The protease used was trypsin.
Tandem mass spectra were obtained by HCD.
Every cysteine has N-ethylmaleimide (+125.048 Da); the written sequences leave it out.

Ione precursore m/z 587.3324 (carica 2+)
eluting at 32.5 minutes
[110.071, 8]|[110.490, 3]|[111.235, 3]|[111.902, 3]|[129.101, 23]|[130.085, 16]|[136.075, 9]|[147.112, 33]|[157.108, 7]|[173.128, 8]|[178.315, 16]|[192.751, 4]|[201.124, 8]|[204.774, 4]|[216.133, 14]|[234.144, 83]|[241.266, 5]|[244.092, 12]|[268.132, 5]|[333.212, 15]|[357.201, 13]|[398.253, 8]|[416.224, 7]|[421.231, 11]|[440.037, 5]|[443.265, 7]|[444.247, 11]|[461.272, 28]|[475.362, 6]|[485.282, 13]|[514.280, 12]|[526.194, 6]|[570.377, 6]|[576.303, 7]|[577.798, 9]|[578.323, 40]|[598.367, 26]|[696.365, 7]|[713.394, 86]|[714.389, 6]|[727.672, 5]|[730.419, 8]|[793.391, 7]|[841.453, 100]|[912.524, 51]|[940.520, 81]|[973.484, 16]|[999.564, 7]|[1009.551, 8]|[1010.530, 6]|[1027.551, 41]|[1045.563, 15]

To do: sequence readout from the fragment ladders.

Precursor neutral mass is 1172.650 Da (m/z 587.3324, charge state 2+).

y ions: C-terminus first, starting mass water plus a proton (19.018):
y1 147.112: +128.094 = K
y2 234.144: +87.032 = S
y3 333.212: +99.068 = V
y4 461.272: +128.060 = Q
y5 576.303: +115.031 = D
How far from the last y ion to MH+? 597.35 = a gap that this step does not resolve

b ladder, starting at 1.007 for a proton, read from the N-terminus:
b 398.253: +397.246 = a gap that this step does not resolve
b 485.282: +87.029 = S
b 598.367: +113.085 = L/I
b 713.394: +115.027 = D
b 841.453: +128.059 = Q
b 940.520: +99.067 = V
b 1027.551: +87.031 = S
Between the last b ion and the whole peptide (MH+ - H2O): 128.10 = K

The steps fix [397.246 Da]SLDQVSK, where a mass stands for residues that they leave open. L = Leu or Ile.

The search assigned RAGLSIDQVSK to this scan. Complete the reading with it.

397.246: RAGL, 397.244 by calculation
Calculated mass 1172.651 Da; observed 1172.650 Da.

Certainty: secure, 99%
Ion assignments:
147.11,y1
234.14,y2
333.21,y3
461.27,y4
576.30,y5
398.25,b4
485.28,b5
598.37,b6
713.39,b7
357.20,b7++
841.45,b8
421.23,b8++
940.52,b9
1027.55,b10
514.28,b10++
129.10,y1-H2O
130.09,y1-NH3
216.13,y2-H2O
443.27,y4-H2O
444.25,y4-NH3
696.37,b7-NH3
1009.55,b10-H2O
1010.53,b10-NH3
912.52,a9
999.56,a10
578.32,p-H2O++
173.13,LS-CO internal
201.12,LS internal
244.09,DQ internal